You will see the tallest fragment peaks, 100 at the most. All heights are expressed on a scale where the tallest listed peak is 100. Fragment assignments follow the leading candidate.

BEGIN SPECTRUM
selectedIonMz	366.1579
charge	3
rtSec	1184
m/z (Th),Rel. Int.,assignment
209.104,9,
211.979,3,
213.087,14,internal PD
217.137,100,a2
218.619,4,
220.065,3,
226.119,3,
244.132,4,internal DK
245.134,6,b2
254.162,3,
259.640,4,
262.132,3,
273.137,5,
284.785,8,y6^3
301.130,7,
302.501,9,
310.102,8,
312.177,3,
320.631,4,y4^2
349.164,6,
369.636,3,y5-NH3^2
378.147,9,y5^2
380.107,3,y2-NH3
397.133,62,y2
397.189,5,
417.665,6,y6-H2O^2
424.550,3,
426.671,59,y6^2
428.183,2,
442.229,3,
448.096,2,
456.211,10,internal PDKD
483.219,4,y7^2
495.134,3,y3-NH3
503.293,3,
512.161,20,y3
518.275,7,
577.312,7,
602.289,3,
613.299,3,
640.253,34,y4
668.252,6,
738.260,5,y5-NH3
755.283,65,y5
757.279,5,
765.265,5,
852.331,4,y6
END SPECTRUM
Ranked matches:
#1 MLPDKDC[Cysteinyl]R, probability 90%
Modified residues: cysteinylation on C7
Calculated monoisotopic mass: 1095.4511 Da
Precursor mass error: +0.7 ppm
Bonds covered: 6 of 7
Source protein: Cofilin-1 (CFL1, P23528)

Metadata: Source species: Homo sapiens. Sample details: method: label-free LC-MS/MS, Q Exactive HF-X. The protease used was trypsin. The spectra were recorded with HCD fragmentation.